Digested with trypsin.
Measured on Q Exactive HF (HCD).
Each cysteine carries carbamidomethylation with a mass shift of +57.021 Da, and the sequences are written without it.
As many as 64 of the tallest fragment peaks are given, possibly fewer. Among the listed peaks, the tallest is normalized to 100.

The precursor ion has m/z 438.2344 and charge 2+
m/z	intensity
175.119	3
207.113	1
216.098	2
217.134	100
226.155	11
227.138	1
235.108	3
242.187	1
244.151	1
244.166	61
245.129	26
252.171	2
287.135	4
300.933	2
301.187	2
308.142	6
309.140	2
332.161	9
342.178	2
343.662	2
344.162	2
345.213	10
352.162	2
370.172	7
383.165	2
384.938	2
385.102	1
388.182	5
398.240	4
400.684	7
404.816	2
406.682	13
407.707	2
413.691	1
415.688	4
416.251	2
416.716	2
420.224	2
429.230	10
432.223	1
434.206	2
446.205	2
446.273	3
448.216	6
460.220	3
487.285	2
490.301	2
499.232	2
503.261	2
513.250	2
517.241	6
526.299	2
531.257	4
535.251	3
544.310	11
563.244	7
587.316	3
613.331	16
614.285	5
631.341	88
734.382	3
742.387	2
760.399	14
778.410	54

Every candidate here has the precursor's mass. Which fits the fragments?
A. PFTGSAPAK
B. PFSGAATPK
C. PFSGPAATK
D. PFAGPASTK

Candidate B. Matched ions (b and y): 3 for A, 12 for B, 7 for C and 3 for D.

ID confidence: 99%
Fragment assignments:
- y2, 244.17
- y3, 345.21
- y4, 416.25
- y5, 487.29
- y5²⁺, 244.15
- y6, 544.31
- y7, 631.34
- y8, 778.41
- b2, 245.13
- b3, 332.16
- b5, 460.22
- b6, 531.26
- y2-H2O, 226.16
- y2-NH3, 227.14
- y4-H2O, 398.24
- y6-H2O, 526.30
- y7-H2O, 613.33
- y8-H2O, 760.40
- b6-H2O, 513.25
- a2, 217.13
- a5, 432.22
- a6, 503.26
- precursor-H2O²⁺, 429.23
- internal FS-CO, 207.11
- internal SGA, 216.10
- internal FS, 235.11
- internal SGAA, 287.14